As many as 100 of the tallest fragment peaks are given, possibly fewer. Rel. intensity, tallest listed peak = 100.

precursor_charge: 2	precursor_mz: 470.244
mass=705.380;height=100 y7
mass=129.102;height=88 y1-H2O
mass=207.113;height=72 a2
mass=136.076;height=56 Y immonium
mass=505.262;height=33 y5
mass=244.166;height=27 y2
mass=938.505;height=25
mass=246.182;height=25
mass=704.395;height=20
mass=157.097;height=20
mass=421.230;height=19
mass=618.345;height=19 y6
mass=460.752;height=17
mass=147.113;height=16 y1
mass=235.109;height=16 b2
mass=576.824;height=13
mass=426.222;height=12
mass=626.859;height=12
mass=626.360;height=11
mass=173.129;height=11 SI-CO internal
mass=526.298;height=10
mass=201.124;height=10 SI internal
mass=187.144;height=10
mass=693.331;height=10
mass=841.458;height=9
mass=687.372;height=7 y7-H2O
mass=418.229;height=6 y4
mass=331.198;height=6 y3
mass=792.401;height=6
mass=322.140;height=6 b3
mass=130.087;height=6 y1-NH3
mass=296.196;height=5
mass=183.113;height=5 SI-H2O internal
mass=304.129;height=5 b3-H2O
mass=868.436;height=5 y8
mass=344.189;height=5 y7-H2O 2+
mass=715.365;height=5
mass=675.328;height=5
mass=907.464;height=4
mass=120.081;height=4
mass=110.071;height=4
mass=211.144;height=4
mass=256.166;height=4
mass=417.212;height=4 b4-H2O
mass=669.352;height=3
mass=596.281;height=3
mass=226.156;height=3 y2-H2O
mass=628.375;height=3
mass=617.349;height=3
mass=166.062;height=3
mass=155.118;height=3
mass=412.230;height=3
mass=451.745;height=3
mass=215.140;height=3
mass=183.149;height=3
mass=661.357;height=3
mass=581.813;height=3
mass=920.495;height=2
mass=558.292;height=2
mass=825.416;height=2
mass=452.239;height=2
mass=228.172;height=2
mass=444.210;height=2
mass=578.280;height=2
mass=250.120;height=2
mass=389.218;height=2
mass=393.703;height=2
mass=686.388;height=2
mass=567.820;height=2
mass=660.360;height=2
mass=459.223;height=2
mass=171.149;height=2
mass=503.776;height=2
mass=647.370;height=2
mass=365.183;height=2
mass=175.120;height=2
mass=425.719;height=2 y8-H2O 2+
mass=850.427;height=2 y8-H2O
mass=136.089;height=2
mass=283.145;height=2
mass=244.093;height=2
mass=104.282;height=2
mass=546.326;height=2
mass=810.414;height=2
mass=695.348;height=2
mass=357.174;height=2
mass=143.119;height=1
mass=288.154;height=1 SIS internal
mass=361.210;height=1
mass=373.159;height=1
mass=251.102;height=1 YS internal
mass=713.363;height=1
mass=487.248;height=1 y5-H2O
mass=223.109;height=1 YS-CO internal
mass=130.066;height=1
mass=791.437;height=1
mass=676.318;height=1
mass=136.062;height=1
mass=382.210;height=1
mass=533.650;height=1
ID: AYSISSSPK (99%)
Formula: C41H66N10O15 | Calculated monoisotopic mass: 938.4709 Da | Matched intensity: 59% | Cleavages seen: 8 of 8 | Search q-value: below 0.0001 | Residues the ladder does not order: none
Probably co-isolated: GVVTLPHGTGKDVK (3+, m/z 469.94): 157.097 b2 | 246.182 y2 | 256.166 b3 | 361.210 y3 | 546.326 y5 | 647.370 y6 | 704.395 y7 | 841.458 y8 | 938.505 y9

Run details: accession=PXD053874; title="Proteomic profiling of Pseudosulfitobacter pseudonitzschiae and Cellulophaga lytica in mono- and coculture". Species listed for the study: Cellulophaga lytica and Pseudosulfitobacter pseudonitzschiae. Sample details: material: cells from agar colonies; medium: RMAR agar (1.2% agar). The digest was prepared with trypsin. Instrument: Orbitrap Exploris 480, HCD.